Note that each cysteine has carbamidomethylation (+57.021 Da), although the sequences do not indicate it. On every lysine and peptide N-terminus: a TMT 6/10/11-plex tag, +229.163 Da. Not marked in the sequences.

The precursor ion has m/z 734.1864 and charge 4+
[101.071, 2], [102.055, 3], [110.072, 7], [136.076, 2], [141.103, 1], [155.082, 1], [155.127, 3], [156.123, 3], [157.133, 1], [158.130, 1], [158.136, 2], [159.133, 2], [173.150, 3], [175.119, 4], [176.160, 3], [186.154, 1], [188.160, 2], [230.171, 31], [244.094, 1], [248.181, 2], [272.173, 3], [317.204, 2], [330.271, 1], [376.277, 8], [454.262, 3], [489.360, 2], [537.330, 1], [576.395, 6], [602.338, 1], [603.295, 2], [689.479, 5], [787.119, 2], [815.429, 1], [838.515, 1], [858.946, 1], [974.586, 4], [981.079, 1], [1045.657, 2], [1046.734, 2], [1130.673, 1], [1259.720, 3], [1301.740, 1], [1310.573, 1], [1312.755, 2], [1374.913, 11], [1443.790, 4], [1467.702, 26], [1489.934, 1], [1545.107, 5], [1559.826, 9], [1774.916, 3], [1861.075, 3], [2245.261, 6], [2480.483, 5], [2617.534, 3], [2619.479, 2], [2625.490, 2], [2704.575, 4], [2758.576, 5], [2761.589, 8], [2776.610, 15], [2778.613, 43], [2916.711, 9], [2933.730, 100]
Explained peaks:
| m/z | ion |
|---|---|
| 376.277 | y1 |
| 489.360 | y2 |
| 576.395 | y3 |
| 689.479 | y4 |
| 1046.734 | y5 |
| 1374.913 | y8 |
| 1489.934 | y9 |
| 1861.075 | y13 |
| 2480.483 | y16 |
| 2617.534 | y17 |
| 317.204 | b1 |
| 454.262 | b2 |
| 974.586 | b4 |
| 537.330 | b5(2+) |
| 1130.673 | b6 |
| 1259.720 | b7 |
| 1559.826 | b10 |
| 1774.916 | b12 |
| 2245.261 | b14 |
| 2933.730 | p |
| 101.071 | Imm-Q |
| 102.055 | Imm-E |
| 110.072 | Imm-H |
| 136.076 | Imm-Y |
| 230.171 | cleaved tag |
Candidate sequences:
#1 SHYKVGENADSQIKLSIK [high]
Mods: only the fixed ones | Formula: C120[13C]16H225N29[15N]4O37 | Cleavages seen: 14 of 17 | Source protein: Histone H1.0 (H1-0, P07305) | Location: 56-73 | Taxon: Homo sapiens | Residues whose order the peaks leave open: Y3-K4, N8-A9, S11-Q12

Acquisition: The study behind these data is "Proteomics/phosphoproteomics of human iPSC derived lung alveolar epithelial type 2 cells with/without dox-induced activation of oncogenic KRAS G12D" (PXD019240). The sample derives from Homo sapiens. Sample details: strain: iPSC line with NKX2-1 GFP and SFTPC tdTomato reporters; material: iPSC-derived alveolar epithelial type 2 cells; genotype: doxycycline-inducible KRAS G12D in AAVS1; extract: whole proteome; tmt mix: doxycycline vs vehicle. Peptides were produced with trypsin as the protease. Instrument of acquisition: Q Exactive HF-X. The software merged each recognised isotope cluster into one peak at charge 1.